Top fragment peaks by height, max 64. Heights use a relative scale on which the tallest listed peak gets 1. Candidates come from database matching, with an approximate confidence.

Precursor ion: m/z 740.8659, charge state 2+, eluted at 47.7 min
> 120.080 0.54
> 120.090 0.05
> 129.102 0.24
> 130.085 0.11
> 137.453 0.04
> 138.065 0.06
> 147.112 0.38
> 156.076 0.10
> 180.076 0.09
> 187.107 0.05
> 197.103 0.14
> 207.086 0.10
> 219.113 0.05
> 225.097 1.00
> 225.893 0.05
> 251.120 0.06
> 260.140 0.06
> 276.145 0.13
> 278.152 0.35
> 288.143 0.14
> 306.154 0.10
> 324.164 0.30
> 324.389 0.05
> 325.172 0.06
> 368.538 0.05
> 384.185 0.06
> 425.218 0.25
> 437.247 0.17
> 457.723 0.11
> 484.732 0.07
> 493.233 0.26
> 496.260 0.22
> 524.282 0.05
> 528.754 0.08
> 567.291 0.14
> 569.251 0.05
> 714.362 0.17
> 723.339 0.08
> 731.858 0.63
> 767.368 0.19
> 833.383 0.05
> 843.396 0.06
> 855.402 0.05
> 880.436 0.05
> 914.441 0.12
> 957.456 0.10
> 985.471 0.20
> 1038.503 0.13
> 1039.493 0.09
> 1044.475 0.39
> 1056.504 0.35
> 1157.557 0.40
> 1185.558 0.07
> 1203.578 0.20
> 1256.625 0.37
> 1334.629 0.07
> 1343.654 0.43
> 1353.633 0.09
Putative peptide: HSVLSNEFAAFMK
Match confidence: very high, 99%
Mods: none | Chemical formula: C67H101N17O19S | Calculated monoisotopic mass: 1479.7180 Da | Precursor mass error: -0.5 ppm | Share of listed intensity explained: 88% | Cleavages seen: 12 of 12 | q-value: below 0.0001 | From protein: FACT complex subunit spt-16 (spt-16, Q9N5R9) | Protein positions: 211-223 | Order taken from the database: none
Annotated peaks: 120.080: immonium F; 129.102: y1-H2O; 130.085: y1-NH3; 147.112: y1; 187.107: int. SV; 197.103: a2; 207.086: b2-H2O; 219.113: int. FA; 225.097: b2; 260.140: y2-H2O; 278.152: y2; 306.154: b3-H2O; 324.164: b3; 384.185: b7^2; 425.218: y3; 437.247: b4; 457.723: b8^2; 484.732: b9-NH3^2; 493.233: b9^2; 496.260: y4; 524.282: b5; 528.754: b10^2; 567.291: y5; 714.362: y6; 731.858: parent-H2O^2; 767.368: b7; 843.396: y7; 914.441: b8; 957.456: y8; 985.471: b9; 1038.503: b10-H2O; 1039.493: b10-NH3; 1044.475: y9; 1056.504: b10; 1157.557: y10; 1185.558: b11-H2O; 1203.578: b11; 1256.625: y11; 1334.629: b12; 1343.654: y12

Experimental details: Species sampled: Caenorhabditis elegans. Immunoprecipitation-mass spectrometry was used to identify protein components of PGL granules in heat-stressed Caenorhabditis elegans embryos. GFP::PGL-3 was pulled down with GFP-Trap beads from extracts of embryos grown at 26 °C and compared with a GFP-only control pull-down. Recorded for this sample: material: embryos; treatment: heat stress (26 °C); extract: GFP-Trap immunoprecipitation. Enzymatic digestion was performed using trypsin. Peptides were fragmented with HCD and the spectra were recorded on Orbitrap Exploris 480.